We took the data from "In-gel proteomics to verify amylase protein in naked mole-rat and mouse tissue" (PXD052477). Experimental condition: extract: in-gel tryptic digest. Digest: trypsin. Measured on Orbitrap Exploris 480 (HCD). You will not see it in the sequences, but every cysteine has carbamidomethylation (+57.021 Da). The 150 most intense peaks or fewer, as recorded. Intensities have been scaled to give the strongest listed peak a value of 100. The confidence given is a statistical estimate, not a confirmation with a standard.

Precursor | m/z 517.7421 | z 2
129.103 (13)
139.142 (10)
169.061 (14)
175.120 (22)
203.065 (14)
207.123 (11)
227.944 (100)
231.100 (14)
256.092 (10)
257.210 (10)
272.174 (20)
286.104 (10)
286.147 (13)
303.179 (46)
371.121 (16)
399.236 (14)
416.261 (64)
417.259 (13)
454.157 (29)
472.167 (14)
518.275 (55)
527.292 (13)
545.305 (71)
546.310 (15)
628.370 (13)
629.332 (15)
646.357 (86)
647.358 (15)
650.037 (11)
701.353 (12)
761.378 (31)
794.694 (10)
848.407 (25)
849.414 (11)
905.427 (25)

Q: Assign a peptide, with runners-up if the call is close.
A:
1) EGSDTELQR, probability 99%

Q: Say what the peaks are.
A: 646.357 -> y5 | 545.305 -> y4 | 416.261 -> y3 | 303.179 -> y2 | 761.378 -> y6 | 905.427 -> y8 | 848.407 -> y7 | 175.120 -> y1 | 371.121 -> b4-H2O | 647.358 -> y5 iso1 | 546.310 -> y4 iso1 | 629.332 -> y5-NH3 | 169.061 -> b2-H2O | 472.167 -> b5-H2O | 203.065 -> internal-SD | 399.236 -> y3-NH3 | 527.292 -> y4-H2O | 286.147 -> y2-NH3 | 849.414 -> y7 iso1 | 256.092 -> b3-H2O

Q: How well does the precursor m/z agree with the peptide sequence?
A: The m/z calculates to 517.7411, so the error is +2.0 ppm.